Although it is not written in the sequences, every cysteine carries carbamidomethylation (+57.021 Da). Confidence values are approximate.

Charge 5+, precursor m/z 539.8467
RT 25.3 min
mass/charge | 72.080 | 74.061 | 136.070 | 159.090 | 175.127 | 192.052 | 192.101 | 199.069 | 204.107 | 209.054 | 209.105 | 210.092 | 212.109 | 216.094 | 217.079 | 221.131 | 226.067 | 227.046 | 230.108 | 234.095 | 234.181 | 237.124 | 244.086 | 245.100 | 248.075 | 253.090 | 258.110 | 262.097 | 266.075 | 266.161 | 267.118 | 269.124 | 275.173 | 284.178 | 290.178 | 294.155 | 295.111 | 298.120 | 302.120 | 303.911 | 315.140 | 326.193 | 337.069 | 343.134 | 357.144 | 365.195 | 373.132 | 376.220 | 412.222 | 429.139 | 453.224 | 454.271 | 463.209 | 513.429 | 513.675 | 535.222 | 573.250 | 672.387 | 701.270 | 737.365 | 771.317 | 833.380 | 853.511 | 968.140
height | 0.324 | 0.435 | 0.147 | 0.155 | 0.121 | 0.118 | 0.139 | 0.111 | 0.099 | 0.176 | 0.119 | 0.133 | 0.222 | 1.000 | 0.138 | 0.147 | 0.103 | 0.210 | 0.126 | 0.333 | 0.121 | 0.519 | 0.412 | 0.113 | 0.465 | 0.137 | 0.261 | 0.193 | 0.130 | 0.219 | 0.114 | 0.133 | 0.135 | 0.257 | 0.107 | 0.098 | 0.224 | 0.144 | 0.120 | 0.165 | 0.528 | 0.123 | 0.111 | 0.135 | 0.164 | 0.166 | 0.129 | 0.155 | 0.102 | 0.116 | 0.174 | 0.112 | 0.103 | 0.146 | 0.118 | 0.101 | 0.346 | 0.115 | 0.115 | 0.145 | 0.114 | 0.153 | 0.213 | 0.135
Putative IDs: {"WQSGNTYTCSVSHEALHSHHTQK": "90%"}
Mods: only the fixed ones | Chemical formula: C114H167N37O38S | Error: -0.8 ppm | Explained intensity: 19% | Cleavages seen: 6 of 22 | Observed mass: 2694.197 Da | Order taken from the database: W1-Q2, S3-N5, T6-H17, S18-H20
Peak labels:
y1++ 74.061
y2 275.173
y3 376.220
y6 737.365
b2 315.140
b5 573.250
b2-NH3 298.120
imm. V 72.080
imm. W 159.090

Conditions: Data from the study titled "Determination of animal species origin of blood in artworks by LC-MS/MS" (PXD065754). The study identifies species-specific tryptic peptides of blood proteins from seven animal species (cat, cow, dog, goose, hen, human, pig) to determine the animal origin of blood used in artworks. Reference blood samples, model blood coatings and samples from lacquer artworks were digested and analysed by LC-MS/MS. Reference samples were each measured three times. The sample: extract: tryptic peptide digest. Cleavage enzyme: trypsin. Analysis was carried out on timsTOF HT.